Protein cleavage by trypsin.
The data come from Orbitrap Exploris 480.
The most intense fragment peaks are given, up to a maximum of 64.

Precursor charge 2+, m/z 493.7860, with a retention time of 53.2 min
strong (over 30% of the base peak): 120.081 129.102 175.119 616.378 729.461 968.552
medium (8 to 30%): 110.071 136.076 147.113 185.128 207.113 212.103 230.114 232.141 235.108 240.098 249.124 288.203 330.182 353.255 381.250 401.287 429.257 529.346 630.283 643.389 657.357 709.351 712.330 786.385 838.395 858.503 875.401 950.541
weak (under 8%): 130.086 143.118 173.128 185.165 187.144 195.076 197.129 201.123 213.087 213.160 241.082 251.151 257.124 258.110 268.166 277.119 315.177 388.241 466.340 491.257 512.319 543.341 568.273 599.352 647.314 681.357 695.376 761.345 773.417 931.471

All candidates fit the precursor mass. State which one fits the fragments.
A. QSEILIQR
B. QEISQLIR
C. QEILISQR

Candidate B. Ion matches (b and y): 3 for A, 8 for B and 5 for C.

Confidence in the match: high
Fragment assignments: y5 616.378, y6 729.461, y1 175.119, y4 529.346, y3 401.287, b2-18 240.098, y7 858.503, y2 288.203, a2 230.114, y5-17 599.352, b2 258.110, b2-17 241.082, y4-17 512.319, b6-18 681.357, b5-18 568.273